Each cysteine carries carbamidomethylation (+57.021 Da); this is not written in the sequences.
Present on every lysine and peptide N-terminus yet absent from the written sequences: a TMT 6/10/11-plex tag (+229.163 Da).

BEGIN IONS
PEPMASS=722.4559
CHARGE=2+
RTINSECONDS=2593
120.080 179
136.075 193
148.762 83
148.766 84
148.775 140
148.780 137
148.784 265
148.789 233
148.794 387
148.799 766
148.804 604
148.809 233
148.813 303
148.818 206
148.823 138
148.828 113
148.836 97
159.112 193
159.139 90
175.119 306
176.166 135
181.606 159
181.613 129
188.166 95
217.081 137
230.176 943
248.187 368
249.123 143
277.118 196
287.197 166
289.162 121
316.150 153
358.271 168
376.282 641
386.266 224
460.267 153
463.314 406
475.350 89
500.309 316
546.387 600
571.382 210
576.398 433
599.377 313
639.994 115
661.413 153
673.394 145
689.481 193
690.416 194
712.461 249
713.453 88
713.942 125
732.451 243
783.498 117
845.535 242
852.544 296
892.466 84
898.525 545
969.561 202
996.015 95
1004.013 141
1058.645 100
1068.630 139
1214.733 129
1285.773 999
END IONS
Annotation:
b1+ 287.197
a2+ 358.271
y1+ 376.282
b2+ 386.266
y2+ 475.350
b3+ 500.309
y3+ 546.387
a4+ 571.382
b4+ 599.377
y4+ 661.413
b5+ 712.461
precursor-H2O++ 713.453
precursor-NH3++ 713.942
y5+ 732.451
b6+ 783.498
y6+ 845.535
b7+ 898.525
b8+ 969.561
y8+ 1058.645
b9+ 1068.630
Interpretation: GVNVLADAVK - 99%
Modifications: only the fixed ones | Calculated monoisotopic mass: 1442.8863 Da | Matched intensity: 32% | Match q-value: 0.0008 | Source protein: Chaperonin GroEL (groEL, P0A6F7) | Position in protein: 19-28 | Neutral mass: 1442.897 Da | Residues whose order the peaks leave open: none

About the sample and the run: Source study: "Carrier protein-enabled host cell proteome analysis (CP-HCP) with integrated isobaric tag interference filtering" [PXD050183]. organism=Escherichia coli. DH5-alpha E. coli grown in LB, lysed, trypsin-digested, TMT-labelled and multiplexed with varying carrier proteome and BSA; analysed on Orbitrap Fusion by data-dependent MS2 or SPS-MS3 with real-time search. Sample conditions: strain: DH5-alpha; material: cell lysate digest; medium: LB broth. The protease used was trypsin. Tandem mass spectra were obtained on Orbitrap Fusion by means of HCD fragmentation.